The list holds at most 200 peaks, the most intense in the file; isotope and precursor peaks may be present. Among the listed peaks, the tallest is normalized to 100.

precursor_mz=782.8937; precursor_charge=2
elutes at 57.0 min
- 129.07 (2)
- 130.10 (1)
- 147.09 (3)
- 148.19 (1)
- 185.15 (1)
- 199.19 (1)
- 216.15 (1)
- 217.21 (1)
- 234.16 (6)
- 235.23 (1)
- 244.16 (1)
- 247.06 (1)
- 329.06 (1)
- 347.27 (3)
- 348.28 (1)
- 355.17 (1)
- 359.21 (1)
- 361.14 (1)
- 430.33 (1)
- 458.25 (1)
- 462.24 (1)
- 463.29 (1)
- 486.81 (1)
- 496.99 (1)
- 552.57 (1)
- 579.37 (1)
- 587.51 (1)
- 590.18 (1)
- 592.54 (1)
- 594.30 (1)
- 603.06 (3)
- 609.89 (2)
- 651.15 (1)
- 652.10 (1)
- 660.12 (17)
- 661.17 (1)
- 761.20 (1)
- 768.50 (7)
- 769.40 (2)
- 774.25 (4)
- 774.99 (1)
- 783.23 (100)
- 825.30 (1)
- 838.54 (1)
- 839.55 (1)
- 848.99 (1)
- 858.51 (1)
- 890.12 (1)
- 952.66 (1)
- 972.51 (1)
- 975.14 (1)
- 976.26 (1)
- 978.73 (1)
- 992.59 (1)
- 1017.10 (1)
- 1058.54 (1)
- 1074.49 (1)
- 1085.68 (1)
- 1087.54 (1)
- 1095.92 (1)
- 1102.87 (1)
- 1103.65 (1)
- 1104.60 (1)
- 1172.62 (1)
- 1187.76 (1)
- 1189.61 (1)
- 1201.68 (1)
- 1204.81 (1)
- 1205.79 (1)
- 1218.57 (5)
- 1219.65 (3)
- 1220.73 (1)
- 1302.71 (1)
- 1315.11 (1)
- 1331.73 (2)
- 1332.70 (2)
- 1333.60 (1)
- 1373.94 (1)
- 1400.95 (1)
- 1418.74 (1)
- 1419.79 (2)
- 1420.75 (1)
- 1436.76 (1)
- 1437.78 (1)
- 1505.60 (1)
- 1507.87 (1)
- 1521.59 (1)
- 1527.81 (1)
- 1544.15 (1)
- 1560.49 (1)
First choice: MDNPIRTFQDLSK
Assignment confidence: very strong
Alternative assignments: n/a
Elemental formula: C67H109N19O22S
Theoretical neutral mass: 1563.7715 Da
Intensity explained: 28%
Cleavages seen: 8 of 12
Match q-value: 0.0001
From protein: Glutamate receptor ionotropic, delta-1 (Grid1, Q61627)
Position in protein: 661-673
Observed mass: 1563.773 Da
Order not fixed by the main ion series: M1-D2, I5-R6, T7-Q9
Annotation: [(147.09, "y1"), (234.16, "y2"), (347.27, "y3"), (462.24, "y4"), (838.54, "y7"), (1204.81, "y10"), (603.06, "y10^2"), (660.12, "y11^2"), (247.06, "b2"), (361.14, "b3"), (458.25, "b4"), (1103.65, "b9"), (1218.57, "b10"), (609.89, "b10^2"), (1331.73, "b11"), (1418.74, "b12"), (129.07, "y1-H2O"), (216.15, "y2-H2O"), (463.29, "y4 isotope"), (1205.79, "y10 isotope"), (1219.65, "b10 isotope"), (1332.70, "b11 isotope")]

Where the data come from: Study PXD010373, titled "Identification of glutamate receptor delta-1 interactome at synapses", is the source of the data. This sample is of Mus musculus origin. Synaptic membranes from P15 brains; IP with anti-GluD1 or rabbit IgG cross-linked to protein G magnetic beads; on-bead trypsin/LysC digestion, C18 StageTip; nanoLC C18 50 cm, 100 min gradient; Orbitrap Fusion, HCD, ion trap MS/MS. Recorded for this sample: strain: Swiss; material: brain synaptic membrane fraction; time: postnatal day 15; extract: immunoprecipitation, on-bead tryptic digest. The proteins had been digested by trypsin. The peptide ions were fragmented by HCD; the mass spectrometer was Orbitrap Fusion Lumos. MS2 resolution: low (0.5 m/z tolerance).